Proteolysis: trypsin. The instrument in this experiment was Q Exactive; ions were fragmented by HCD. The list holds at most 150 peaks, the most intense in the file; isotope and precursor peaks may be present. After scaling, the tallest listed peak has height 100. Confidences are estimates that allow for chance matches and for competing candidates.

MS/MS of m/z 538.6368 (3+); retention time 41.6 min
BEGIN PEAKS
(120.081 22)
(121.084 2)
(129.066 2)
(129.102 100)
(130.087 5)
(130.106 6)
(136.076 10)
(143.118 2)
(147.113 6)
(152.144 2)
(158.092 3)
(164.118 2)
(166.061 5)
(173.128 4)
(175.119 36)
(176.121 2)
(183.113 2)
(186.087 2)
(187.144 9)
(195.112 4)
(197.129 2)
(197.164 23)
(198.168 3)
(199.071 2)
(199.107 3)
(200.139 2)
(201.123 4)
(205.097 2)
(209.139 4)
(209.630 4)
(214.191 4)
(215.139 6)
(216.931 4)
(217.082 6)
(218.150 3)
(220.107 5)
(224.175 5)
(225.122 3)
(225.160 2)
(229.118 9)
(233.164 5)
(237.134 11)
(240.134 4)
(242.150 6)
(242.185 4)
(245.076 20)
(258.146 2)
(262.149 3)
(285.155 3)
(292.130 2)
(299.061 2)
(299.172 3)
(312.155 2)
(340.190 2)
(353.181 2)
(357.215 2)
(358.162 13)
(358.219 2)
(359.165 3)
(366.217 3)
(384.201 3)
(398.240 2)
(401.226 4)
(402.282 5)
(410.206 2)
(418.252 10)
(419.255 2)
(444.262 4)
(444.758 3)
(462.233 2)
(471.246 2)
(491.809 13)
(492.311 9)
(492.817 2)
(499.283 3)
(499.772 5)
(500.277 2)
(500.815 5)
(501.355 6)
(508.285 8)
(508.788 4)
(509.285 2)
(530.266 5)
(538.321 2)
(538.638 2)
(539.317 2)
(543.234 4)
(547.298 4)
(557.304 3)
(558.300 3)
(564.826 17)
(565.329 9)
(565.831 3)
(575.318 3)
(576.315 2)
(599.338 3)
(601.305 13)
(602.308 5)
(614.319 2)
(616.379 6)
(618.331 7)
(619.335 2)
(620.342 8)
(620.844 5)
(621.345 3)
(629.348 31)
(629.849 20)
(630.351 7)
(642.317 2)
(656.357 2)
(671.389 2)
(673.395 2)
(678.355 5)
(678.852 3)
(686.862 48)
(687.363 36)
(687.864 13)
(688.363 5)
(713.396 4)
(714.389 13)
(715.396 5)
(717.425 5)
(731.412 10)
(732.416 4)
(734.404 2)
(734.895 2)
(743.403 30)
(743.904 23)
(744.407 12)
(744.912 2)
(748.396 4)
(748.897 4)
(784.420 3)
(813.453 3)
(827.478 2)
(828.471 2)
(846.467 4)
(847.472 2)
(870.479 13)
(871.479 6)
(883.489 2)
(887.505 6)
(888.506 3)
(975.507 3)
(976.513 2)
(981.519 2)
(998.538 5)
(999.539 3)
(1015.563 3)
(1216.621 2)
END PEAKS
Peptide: KIDELQGVIAESRR (near certain)
Elemental formula: C68H120N22O23
Share of listed intensity explained: 59%
Cleavages seen: 12 of 13
Order taken from the database: S12-R13
Assigned peaks: 686.862 y12++; 175.119 y1+; 687.363 y12++ M+1; 629.348 y11++; 743.403 y13++; 743.904 y13++ M+1; 629.849 y11++ M+1; 245.076 internal DE; 564.826 y10++; 870.479 y8-NH3+; 687.864 y12++ M+2; 358.162 internal IDE; 601.305 y5-NH3+; 714.389 y6-NH3+; 744.407 y13++ M+2; 731.412 y6+; 418.252 y3+; 565.329 y10++ M+1; 229.118 internal ID; 620.342 y11-H2O++; 508.285 y9++; 618.331 y5+; 630.351 y11++ M+2; 217.082 internal ES; 242.150 internal LQ; 887.505 y8+; 871.479 y8-NH3+ M+1; 620.844 y11-H2O++ M+1; 998.538 y9-NH3+; 715.396 y6-NH3+ M+1; 678.355 y12-NH3++; 602.308 y5-NH3+ M+1; 224.175 b2-H2O+; 530.266 y4-NH3+; 688.363 y12++ M+3; 499.772 y9-NH3++; 547.298 y4+; 209.630 y3++; 201.123 internal ID-CO; 214.191 a2+; 401.226 y3-NH3+; 508.788 y9++ M+1; 242.185 b2+; 732.416 y6+ M+1; 565.831 y10++ M+2; 888.506 y8+ M+1; 678.852 y12-NH3++ M+1; 784.420 b7+; 999.539 y9-NH3+ M+1; 1015.563 y9+; 499.283 y9-H2O++; 158.092 y1-NH3+; 384.201 b7-NH3++; 813.453 y7-NH3+; 299.172 internal LQG; 359.165 internal IDE M+1; 599.338 b5+; 285.155 internal QGV; 621.345 y11-H2O++ M+2; 199.071 internal ES-H2O; 357.215 b3+; 883.489 b8+; 186.087 internal QG; 419.255 y3+ M+1; 340.190 b3-NH3+; 471.246 internal IDEL; 744.912 y13++ M+3; 500.277 y9-NH3++ M+1; 619.335 y5+ M+1; 225.160 b2-NH3+; 176.121 y1+ M+1; 734.404 y13-H2O++; 398.240 internal LQGV; 734.895 y13-NH3++; 538.638 precursor+++